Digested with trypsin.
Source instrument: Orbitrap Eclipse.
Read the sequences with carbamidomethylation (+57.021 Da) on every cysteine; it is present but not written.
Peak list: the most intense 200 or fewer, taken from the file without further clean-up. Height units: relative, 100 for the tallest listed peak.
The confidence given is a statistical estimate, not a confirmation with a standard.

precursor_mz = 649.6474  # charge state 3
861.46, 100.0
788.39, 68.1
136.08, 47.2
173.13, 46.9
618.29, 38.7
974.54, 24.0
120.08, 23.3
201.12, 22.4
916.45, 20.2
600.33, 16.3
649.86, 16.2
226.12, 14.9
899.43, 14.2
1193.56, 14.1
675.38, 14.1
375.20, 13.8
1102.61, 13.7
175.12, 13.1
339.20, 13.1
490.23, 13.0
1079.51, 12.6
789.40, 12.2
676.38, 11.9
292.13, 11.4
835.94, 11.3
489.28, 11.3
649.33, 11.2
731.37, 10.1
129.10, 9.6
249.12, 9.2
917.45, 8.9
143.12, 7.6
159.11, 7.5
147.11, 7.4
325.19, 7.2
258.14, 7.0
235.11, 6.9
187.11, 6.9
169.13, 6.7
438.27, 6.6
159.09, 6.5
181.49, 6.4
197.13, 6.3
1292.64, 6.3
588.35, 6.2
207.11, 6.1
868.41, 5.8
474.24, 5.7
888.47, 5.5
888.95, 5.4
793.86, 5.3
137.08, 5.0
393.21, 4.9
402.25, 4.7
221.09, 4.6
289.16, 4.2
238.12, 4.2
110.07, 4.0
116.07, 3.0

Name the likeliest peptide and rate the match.
SLGYAYVNYQGIQDAER - firm, 99%

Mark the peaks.
136.08 imm Y; 137.08 imm Y isotope; 173.13 a2; 175.12 y1; 201.12 b2; 207.11 YA-28 internal; 221.09 GY internal; 235.11 YA internal; 258.14 b3; 292.13 YQ internal; 375.20 y3; 474.24 b5-18; 490.23 y4; 618.29 y5; 731.37 y6; 788.39 y7; 868.41 b8; 899.43 y8-17; 916.45 y8; 917.45 y8 isotope; 1079.51 y9; 1193.56 y10; 1292.64 y11

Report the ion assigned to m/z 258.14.
Identity of m/z 258.14: b3 - the first 3 residues (SLG), charge 1+.